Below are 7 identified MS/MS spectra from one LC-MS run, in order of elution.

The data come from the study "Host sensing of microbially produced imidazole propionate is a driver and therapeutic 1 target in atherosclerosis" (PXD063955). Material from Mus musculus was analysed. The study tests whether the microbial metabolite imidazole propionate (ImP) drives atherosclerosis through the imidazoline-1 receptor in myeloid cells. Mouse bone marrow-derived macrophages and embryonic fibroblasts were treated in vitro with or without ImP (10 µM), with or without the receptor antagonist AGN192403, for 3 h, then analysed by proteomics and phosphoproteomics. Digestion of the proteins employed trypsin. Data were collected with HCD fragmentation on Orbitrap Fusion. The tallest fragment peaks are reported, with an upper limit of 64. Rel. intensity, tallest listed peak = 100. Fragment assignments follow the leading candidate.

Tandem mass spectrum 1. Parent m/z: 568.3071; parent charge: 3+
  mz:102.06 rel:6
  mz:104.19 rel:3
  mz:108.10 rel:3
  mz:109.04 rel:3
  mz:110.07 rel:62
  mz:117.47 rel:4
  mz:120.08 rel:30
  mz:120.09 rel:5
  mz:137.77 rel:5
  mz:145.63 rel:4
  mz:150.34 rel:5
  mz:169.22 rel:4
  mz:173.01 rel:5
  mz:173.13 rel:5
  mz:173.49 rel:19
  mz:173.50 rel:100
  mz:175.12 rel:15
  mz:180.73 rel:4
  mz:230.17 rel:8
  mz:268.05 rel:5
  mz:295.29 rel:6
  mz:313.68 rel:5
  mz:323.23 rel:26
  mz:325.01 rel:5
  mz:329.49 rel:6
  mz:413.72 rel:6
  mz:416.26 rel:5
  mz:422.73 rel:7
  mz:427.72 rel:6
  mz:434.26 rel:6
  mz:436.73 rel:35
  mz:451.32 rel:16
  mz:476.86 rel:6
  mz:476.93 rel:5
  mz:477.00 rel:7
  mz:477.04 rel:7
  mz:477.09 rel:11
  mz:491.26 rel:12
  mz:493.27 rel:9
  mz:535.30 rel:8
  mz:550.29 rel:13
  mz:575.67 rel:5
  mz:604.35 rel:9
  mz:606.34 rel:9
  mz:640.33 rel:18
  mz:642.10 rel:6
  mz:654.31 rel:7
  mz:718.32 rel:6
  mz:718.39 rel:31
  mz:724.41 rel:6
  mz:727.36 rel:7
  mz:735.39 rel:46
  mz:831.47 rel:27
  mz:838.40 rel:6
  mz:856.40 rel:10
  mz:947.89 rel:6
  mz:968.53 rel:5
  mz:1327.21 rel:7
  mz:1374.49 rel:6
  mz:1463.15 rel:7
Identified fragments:
- immonium E, 102.06
- immonium H, 110.07
- y1, 175.12
- b5-H2O^2+, 427.72
- b1, 434.26
- b5^2+, 436.73
- y5, 491.26
- b6^2+, 493.27
- b2, 535.30
- b7^2+, 550.29
- y6, 604.35
- b3, 606.34
- y7, 718.39
- b4, 735.39
- y8, 831.47
- y9, 968.53
Ranking:
1. [TMTpro]-ETAEHLNLAGTSR 99%
Chemical formula: C65[13C]7H120N20[15N]2O25
Precursor mass error: +1.4 ppm
Cleavages seen: 9 of 12
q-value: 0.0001
Species: Mus musculus
Observed mass: 1701.899 Da

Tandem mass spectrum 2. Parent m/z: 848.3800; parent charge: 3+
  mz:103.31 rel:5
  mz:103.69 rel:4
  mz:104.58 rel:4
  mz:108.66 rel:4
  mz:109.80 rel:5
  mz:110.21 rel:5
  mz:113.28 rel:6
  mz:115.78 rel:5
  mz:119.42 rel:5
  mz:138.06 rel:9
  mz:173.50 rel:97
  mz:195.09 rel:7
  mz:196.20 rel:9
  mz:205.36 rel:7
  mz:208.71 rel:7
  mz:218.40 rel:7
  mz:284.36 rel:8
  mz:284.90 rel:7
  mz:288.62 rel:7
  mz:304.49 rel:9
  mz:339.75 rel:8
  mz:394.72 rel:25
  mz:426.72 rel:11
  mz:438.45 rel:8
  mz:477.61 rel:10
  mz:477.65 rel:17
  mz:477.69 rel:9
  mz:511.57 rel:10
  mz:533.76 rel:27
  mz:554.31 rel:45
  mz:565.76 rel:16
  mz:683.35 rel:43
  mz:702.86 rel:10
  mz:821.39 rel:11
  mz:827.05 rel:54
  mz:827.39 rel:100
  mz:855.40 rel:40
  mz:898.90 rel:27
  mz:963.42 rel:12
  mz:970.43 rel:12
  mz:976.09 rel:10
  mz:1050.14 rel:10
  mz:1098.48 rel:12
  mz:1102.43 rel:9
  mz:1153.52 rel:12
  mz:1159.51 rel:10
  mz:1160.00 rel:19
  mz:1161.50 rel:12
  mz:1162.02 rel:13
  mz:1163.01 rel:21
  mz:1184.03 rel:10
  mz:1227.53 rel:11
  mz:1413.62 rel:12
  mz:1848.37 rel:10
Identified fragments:
- b4^2+, 426.72
- y5, 554.31
- b6^2+, 565.76
- y6, 683.35
- p-CH4SO^3+, 827.05
- p-CH4SO^3+ isotope, 827.39
- y8, 855.40
- y9, 970.43
- y10, 1098.48
- y11, 1227.53
- y13, 1413.62
Ranking:
1. [TMTpro]-M[Oxidation]REDYDSVEQDGDEPGPQR 90%
Chemical formula: C97[13C]7H160N28[15N]2O42S
Precursor mass error: -0.8 ppm
Cleavages seen: 8 of 18
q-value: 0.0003
Species: Mus musculus
Observed mass: 2542.118 Da

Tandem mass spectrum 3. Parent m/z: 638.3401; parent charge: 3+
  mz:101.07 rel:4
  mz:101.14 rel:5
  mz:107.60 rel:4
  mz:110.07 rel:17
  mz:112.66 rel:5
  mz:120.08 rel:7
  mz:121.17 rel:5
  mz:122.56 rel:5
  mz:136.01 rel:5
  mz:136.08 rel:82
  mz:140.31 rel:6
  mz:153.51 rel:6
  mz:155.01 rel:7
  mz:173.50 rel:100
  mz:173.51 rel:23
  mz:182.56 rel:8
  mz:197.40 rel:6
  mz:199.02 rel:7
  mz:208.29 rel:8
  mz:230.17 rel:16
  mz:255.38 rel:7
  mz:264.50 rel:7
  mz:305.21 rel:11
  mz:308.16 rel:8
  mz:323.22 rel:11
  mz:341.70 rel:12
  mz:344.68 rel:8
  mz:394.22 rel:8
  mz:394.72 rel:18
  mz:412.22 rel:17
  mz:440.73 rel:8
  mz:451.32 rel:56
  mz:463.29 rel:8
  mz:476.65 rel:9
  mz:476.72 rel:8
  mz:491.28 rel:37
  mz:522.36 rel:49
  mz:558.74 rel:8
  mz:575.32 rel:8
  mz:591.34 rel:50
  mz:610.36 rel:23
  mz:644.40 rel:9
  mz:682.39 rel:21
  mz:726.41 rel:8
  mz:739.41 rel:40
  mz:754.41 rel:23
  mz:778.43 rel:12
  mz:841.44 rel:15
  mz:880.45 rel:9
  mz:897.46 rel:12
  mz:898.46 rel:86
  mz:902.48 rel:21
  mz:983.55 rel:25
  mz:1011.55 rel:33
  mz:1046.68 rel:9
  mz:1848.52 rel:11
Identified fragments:
- immonium Q, 101.07
- immonium Y, 136.08
- intact tag, 305.21
- y3^2+, 341.70
- y1, 451.32
- b2, 463.29
- y2, 522.36
- b3, 591.34
- y3, 682.39
- a4, 726.41
- y4, 739.41
- b4, 754.41
- b5, 841.44
- b6-H2O, 880.45
- b6, 898.46
- y5, 902.48
- a7, 983.55
- b7, 1011.55
Ranking:
1. [TMTpro]-TGQYSGIYGC[Carbamidomethyl]AK[TMTpro] 99%
Chemical formula: C72[13C]14H135N17[15N]4O25S
Precursor mass error: -1.3 ppm
Cleavages seen: 10 of 11
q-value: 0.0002
Species: Mus musculus
Observed mass: 1911.998 Da

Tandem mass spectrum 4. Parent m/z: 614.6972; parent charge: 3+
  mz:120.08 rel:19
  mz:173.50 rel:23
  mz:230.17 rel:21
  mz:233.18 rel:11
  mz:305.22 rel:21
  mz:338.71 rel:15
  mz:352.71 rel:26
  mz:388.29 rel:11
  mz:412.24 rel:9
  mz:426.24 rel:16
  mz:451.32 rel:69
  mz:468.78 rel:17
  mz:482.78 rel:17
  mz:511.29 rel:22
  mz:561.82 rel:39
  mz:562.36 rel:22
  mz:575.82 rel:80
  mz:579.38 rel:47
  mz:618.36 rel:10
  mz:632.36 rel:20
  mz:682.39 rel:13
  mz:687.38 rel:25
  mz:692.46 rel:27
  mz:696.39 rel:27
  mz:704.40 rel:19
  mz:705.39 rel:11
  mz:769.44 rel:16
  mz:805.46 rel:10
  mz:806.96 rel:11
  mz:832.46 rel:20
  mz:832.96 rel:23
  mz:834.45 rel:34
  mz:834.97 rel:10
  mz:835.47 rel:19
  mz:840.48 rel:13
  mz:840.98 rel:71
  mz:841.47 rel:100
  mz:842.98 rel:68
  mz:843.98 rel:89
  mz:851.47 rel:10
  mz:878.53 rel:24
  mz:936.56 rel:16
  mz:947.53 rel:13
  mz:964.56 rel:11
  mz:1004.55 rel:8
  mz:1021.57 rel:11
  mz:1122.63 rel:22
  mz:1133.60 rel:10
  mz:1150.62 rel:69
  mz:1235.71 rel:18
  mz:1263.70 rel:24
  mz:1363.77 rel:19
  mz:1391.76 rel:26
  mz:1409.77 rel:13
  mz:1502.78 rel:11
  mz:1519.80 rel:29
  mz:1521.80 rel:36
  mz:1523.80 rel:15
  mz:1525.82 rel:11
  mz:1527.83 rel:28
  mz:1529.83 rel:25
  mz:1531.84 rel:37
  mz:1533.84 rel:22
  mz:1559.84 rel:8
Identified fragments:
- immonium F, 120.08
- intact tag, 305.22
- b3^2+, 352.71
- b4^2+, 426.24
- y1, 451.32
- b5^2+, 482.78
- b6^2+, 511.29
- y2-NH3, 562.36
- b7^2+, 575.82
- y2, 579.38
- b8^2+, 632.36
- y9-H2O^2+, 682.39
- b3-NH3, 687.38
- y3, 692.46
- b9^2+, 696.39
- b3, 704.40
- b4, 851.47
- y5, 878.53
- a5, 936.56
- b5-NH3, 947.53
- b5, 964.56
- b6-NH3, 1004.55
- b6, 1021.57
- a7, 1122.63
- b7-NH3, 1133.60
- b7, 1150.62
- a8, 1235.71
- b8, 1263.70
- y9-H2O, 1363.77
- b9, 1391.76
Ranking:
1. [TMTpro]-RNEFLGELQK[TMTpro] 99%
Chemical formula: C70[13C]14H138N18[15N]4O23
Precursor mass error: +2.2 ppm
Cleavages seen: 7 of 9
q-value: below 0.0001
Observed mass: 1841.070 Da

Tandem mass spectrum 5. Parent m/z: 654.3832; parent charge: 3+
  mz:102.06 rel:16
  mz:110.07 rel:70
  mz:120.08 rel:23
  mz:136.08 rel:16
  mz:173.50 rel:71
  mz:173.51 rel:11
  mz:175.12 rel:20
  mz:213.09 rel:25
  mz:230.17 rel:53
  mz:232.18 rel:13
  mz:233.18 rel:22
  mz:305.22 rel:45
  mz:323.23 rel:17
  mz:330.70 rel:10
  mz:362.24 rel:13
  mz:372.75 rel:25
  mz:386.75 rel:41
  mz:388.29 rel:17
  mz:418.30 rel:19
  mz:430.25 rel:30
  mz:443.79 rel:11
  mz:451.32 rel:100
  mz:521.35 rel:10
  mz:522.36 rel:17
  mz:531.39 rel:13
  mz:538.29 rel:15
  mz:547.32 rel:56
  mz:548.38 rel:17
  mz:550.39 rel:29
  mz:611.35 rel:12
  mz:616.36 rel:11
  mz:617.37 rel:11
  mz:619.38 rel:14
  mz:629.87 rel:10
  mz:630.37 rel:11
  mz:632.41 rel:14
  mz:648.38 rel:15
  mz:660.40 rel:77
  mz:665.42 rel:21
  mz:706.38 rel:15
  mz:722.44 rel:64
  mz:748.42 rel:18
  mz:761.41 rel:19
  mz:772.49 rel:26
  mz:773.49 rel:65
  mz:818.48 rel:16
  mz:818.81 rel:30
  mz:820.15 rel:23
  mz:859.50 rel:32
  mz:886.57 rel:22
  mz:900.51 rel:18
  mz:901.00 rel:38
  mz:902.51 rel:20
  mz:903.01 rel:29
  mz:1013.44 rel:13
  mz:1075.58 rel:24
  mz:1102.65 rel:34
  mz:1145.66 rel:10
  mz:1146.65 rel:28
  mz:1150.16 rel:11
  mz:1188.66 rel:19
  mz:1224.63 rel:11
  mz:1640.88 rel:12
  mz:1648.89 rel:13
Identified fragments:
- immonium H, 110.07
- intact tag, 305.22
- b1, 362.24
- y5^2+, 430.25
- y1, 451.32
- y7^2+, 538.29
- b3, 547.32
- y2, 550.39
- b9-H2O^2+, 611.35
- a4, 632.41
- p-H2O^3+, 648.38
- b4, 660.40
- y3, 665.42
- b11^2+, 706.38
- y4, 722.44
- b5, 773.49
- y5, 859.50
- b6, 886.57
- y7, 1075.58
- b8, 1102.65
- y8, 1188.66
Ranking:
1. [TMTpro]-GANILLTDHGDVK[TMTpro] 99%
Chemical formula: C74[13C]14H147N19[15N]4O26
Precursor mass error: +2.0 ppm
Cleavages seen: 10 of 12
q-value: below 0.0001
Species: Mus musculus
Observed mass: 1960.128 Da

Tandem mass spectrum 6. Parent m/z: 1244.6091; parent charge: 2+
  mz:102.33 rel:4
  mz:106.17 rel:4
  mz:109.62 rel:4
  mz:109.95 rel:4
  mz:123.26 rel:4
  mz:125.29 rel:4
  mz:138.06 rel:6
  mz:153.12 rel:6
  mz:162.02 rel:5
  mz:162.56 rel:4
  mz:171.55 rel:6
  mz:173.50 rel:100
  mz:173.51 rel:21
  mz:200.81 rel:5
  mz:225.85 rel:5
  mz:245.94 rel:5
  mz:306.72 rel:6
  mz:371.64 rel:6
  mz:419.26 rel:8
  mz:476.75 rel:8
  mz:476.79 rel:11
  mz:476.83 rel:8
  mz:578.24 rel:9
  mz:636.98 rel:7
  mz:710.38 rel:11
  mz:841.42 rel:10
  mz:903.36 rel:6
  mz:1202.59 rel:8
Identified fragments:
- b1, 419.26
- y5, 578.24
- b3, 710.38
- b4, 841.42
- y11, 1202.59
Ranking:
1. [TMTpro]-NYQMASVTSPSLVVEC[Carbamidomethyl]GGER 90%
Chemical formula: C98[13C]7H171N27[15N]2O36S2
Precursor mass error: -0.9 ppm
Cleavages seen: 5 of 19
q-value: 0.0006
Species: Mus musculus
Observed mass: 2487.204 Da

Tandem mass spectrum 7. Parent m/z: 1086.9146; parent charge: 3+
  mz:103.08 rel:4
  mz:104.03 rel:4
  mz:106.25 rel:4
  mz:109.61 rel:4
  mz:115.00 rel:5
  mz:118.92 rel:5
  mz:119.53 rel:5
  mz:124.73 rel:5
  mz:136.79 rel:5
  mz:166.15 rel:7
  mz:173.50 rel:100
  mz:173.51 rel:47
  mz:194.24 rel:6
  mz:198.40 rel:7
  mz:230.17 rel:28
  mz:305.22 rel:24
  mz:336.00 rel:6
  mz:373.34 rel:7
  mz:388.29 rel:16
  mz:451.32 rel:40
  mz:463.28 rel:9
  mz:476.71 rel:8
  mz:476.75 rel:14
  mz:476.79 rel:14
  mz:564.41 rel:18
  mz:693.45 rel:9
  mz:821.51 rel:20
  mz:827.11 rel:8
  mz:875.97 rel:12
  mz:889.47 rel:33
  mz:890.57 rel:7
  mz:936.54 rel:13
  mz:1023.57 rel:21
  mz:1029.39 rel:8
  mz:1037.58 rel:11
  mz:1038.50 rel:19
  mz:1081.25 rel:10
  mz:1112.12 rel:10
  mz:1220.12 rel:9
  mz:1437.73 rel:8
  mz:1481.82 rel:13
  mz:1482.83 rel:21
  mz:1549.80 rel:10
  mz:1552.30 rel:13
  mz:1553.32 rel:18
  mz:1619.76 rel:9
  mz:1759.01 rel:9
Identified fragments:
- intact tag, 305.22
- y1, 451.32
- b2, 463.28
- y2, 564.41
- y3, 693.45
- y4, 821.51
- b12^2+, 889.47
- y5, 936.54
- y6, 1037.58
- b8, 1038.50
- p-NH3^3+, 1081.25
- y10, 1481.82
- y10 isotope, 1482.83
Ranking:
1. [TMTpro]-GTGNTSTDGSYK[TMTpro]PSFLTDQELK[TMTpro] 90%
Chemical formula: C124[13C]21H231N29[15N]6O48
Precursor mass error: -0.5 ppm
Cleavages seen: 9 of 21
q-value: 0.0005
Species: Mus musculus
Observed mass: 3257.722 Da